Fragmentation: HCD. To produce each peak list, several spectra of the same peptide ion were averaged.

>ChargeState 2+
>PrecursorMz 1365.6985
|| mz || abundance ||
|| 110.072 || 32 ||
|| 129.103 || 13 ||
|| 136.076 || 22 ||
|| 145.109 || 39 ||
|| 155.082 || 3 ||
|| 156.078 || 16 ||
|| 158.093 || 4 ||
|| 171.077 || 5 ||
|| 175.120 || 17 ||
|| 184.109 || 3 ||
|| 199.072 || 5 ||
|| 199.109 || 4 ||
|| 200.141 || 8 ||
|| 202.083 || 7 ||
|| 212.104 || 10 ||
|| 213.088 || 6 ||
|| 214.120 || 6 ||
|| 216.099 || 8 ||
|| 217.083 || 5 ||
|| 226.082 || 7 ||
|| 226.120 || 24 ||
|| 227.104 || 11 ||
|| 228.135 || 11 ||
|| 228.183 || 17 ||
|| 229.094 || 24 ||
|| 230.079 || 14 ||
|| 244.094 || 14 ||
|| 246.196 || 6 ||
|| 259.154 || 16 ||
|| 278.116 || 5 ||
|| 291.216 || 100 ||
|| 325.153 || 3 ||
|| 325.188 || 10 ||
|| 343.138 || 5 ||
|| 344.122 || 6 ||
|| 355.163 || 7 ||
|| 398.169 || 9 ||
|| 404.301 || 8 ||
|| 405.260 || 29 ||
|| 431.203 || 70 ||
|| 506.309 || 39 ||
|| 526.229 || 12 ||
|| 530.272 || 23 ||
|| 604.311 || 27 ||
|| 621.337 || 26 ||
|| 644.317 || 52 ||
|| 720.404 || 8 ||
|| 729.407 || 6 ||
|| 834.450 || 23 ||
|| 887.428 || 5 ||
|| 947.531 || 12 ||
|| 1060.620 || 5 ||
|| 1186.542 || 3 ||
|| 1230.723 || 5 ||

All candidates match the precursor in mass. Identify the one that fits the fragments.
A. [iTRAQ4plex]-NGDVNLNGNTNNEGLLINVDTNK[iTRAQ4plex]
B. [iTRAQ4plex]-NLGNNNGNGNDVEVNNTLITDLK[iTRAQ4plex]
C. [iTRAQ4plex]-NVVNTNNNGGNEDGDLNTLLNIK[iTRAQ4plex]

Final answer: A, [iTRAQ4plex]-NGDVNLNGNTNNEGLLINVDTNK[iTRAQ4plex]. Series b and y, matched ions: 13 for A, 3 for B and 3 for C.

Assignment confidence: confident, 99%
Fragment ions: cleaved tag (145.109), DT-H2O internal (199.072), NL-CO internal (200.141), VN internal (214.120), NT internal (216.099), DT internal (217.083), NE-H2O internal (226.082), NL internal (228.135), NN internal (229.094), NE internal (244.094), b1 (259.154), y1 (291.216), y2 (405.260), b3 (431.203), y3 (506.309), b4 (530.272), y4-NH3 (604.311), y4 (621.337), b5 (644.317), y5 (720.404), y6 (834.450), y7 (947.531), y8 (1060.620), y10 (1230.723)